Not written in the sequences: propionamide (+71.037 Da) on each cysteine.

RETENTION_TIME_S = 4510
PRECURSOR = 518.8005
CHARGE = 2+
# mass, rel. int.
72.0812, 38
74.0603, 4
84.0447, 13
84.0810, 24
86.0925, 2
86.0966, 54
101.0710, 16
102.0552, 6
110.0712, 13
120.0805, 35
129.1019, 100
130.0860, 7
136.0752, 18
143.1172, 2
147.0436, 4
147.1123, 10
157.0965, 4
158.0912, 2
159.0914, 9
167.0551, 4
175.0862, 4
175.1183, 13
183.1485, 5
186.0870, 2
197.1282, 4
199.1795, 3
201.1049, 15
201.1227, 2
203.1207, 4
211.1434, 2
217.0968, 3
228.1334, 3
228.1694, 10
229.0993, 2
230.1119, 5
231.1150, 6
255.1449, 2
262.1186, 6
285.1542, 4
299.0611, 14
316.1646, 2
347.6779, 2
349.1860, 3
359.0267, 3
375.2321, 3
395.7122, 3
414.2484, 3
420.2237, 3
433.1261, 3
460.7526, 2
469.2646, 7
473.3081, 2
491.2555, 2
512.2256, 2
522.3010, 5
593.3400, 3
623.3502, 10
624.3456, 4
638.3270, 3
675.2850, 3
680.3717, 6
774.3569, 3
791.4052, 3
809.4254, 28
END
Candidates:
1. VKWTFLSR 99%
Elemental formula: C50H77N13O11
Calculated monoisotopic mass: 1035.5866 Da
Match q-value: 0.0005
Source protein: Brevican core protein (BCAN, Q96GW7)
Protein's organism: Homo sapiens
Residues the ladder does not order: L6-S7
Interpreted peaks: 175.12: y1; 375.23: y3; 522.30: y4; 623.35: y5; 809.43: y6; 469.26: y7++; 228.17: b2; 414.25: b3; 158.09: y1-NH3; 460.75: y7-NH3++; 211.14: b2-NH3; 72.08: V immonium; 74.06: T immonium; 84.08: K-NH3 immonium; 86.10: L/I immonium; 120.08: F immonium; 159.09: W immonium

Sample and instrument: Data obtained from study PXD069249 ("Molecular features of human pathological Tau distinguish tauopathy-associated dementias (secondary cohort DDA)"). The sample derives from Homo sapiens. The sample: material: brain tissue, Brodmann area 39; extract: sarkosyl-insoluble fraction; clinical group: progressive supranuclear palsy. Digest: trypsin. Fragmentation was carried out by HCD, with Q Exactive HF as the instrument.